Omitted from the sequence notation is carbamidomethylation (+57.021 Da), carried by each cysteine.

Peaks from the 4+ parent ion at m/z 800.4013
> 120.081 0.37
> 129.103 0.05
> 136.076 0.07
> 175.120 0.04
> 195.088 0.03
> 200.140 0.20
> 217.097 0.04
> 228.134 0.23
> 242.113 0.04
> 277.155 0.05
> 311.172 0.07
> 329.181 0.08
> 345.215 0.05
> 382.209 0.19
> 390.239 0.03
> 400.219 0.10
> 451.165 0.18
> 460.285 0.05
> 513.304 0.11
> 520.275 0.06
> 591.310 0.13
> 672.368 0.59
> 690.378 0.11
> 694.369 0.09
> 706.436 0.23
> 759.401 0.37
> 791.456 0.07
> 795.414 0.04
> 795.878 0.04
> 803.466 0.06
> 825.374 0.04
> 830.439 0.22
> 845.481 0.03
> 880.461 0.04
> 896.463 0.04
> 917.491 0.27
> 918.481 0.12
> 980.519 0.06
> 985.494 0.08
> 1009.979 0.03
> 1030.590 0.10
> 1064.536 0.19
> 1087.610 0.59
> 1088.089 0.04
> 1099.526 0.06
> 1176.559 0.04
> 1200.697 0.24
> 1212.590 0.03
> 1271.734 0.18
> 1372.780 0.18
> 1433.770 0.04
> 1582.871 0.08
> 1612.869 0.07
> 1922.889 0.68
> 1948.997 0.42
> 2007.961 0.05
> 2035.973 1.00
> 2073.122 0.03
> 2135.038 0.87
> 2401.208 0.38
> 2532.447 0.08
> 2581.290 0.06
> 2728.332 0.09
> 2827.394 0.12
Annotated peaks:
* 672.368 = y5
* 759.401 = y6
* 830.439 = y7
* 880.461 = y15^2
* 129.103 = y1-18
* 980.519 = b9-18
* 2007.961 = b18-17
* 2135.038 = b19-18
* 1176.559 = b21-17^2
* 120.081 = Imm-F
* 136.076 = Imm-Y
Best candidate: TLLIMTNNPPPCSITQQDKESASKYFSK
Est. probability: 0.60
Also possible: other 0.40
Precursor neutral mass: 3197.576 Da

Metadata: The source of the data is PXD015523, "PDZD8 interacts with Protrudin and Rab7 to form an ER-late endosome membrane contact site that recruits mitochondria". Sampled organism(s): Homo sapiens. The digestion used trypsin. The mass spectrometer used for acquisition was Q Exactive Plus. Multiply charged fragments may be listed at their singly charged m/z, since the data were charge-deconvoluted.